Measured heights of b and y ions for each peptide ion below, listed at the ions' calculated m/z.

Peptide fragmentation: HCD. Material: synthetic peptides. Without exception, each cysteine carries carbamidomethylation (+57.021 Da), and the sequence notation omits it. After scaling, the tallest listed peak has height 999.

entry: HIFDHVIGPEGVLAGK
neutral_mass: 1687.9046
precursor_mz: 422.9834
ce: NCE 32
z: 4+
mass: [147.113, 194.631, 204.134, 244.166, 251.150, 275.171, 325.656, 375.190, 385.724, 388.255, 398.219, 431.732, 460.243, 487.324, 508.769, 513.246, 544.345, 573.291, 601.801, 650.305, 673.388, 749.373, 862.457, 919.478, 1202.595]
height: [285, 135, 807, 28, 255, 927, 703, 436, 18, 959, 20, 98, 999, 63, 22, 174, 277, 137, 267, 579, 57, 313, 308, 176, 31]
ann: ["y1", "y4^2", "y2", "y5^2", "b2", "y3", "b5^2", "b6^2", "y8^2", "y4", "b3", "b7^2", "b8^2", "y5", "b9^2", "b4", "y6", "b10^2", "b11^2", "b5", "y7", "b6", "b7", "b8", "b11"]

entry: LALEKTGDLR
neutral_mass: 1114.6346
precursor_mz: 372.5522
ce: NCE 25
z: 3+
mass: [175.119, 185.128, 281.153, 288.203, 345.201, 409.722, 460.251, 466.264, 501.783, 561.299, 689.394, 818.437]
height: [73, 319, 18, 684, 254, 186, 125, 719, 999, 346, 225, 118]
ann: ["y1", "b2", "y5^2", "y2", "y6^2", "y7^2", "y4", "y8^2", "y9^2", "y5", "y6", "y7"]

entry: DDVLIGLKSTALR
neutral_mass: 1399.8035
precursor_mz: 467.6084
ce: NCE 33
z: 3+
mass: [175.119, 231.061, 288.203, 330.130, 338.211, 359.240, 394.753, 423.264, 443.214, 460.288, 479.806, 536.348, 547.320, 585.882, 643.396, 675.415, 788.499, 845.520, 958.604]
height: [256, 489, 49, 281, 200, 69, 62, 747, 50, 185, 999, 839, 835, 380, 49, 505, 107, 687, 174]
ann: ["y1", "b2", "y2", "b3", "y6^2", "y3", "y7^2", "y8^2", "b4", "y4", "y9^2", "y10^2", "y5", "y11^2", "y12^2", "y6", "y7", "y8", "y9"]